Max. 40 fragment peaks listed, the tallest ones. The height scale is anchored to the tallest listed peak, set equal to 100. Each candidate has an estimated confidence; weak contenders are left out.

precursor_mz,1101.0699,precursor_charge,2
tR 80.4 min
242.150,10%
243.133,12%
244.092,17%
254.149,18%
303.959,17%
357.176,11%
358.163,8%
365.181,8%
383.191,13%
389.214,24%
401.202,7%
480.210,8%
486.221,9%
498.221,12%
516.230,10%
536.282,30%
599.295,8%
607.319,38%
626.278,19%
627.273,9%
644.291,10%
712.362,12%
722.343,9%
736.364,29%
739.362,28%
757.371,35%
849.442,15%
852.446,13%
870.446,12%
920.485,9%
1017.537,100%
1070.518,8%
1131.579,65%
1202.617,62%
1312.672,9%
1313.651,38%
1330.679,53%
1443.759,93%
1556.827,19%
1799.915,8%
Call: GTLEDQIIQANPALEAFGNAK as its M+1 isotope
ID confidence: good, 90%
Formula: C96H154N26O33 | Calculated monoisotopic mass: 2199.1172 Da | Share of listed intensity explained: 91% | Precursor neutral mass: 2200.125 Da (M+1 peak) | Stretches of unproven order: G1-E4, G18-K21
Matched peaks: int. QI = 242.150, int. LE = 243.133, int. DQ = 244.092, b3-H2O = 254.149, int. DQI = 357.176, int. LED = 358.163, b4-H2O = 383.191, y4 = 389.214, b4 = 401.202, int. LEDQ = 486.221, b5-H2O = 498.221, b5 = 516.230, y5 = 536.282, y6 = 607.319, b6-H2O = 626.278, b6 = 644.291, y7 = 736.364, b7-H2O = 739.362, b7 = 757.371, y8 = 849.442, b8-H2O = 852.446, b8 = 870.446, y9 = 920.485, y10 = 1017.537, y11 = 1131.579, y12 = 1202.617, y13-H2O = 1312.672, y13-NH3 = 1313.651, y13 = 1330.679, y14 = 1443.759, y15 = 1556.827, y17 = 1799.915

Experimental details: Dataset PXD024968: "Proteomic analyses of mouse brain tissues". In terms of species, the sample is from Mus musculus. The digest was prepared with trypsin. Mass spectrometer Q Exactive HF, fragmentation HCD.